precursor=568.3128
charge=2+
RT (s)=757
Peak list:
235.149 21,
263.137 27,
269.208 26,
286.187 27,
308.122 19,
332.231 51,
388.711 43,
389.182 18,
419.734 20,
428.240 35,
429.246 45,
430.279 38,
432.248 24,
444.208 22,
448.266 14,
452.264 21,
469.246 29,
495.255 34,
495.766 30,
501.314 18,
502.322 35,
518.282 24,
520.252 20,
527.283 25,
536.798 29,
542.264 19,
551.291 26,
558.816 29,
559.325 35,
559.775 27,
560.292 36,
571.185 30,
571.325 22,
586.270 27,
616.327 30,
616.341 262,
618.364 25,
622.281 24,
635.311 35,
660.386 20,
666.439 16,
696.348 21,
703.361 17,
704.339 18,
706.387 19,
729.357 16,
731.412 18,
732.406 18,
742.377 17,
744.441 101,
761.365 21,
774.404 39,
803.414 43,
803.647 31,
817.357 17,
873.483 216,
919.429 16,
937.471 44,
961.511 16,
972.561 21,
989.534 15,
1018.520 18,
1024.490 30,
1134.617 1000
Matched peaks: 430.279 y4, 501.314 y5, 616.341 y6, 744.441 y7, 873.483 y8, 972.561 y9, 263.137 b2, 635.311 b5, 961.511 b9, 428.240 y8-H2O 2+, 235.149 a2, 444.208 internal EKDA
Rank 1: YVEKDAALAR (almost certain)
Mods: none; Calculated mass: 1134.6033 Da; Share of listed intensity explained: 26%; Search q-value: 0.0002; Protein match: Chaperone protein ClpB (clpB, Q57B27)

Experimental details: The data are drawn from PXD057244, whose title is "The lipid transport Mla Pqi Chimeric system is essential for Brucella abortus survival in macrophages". Sample source (organism): Brucella abortus. Experimental condition: material: cell lysate; extract: Strep-tag affinity pull-down of MpcA (MagStrep XT beads). Protein digestion was performed with trypsin. The mass spectrometer used for acquisition was timsTOF Pro.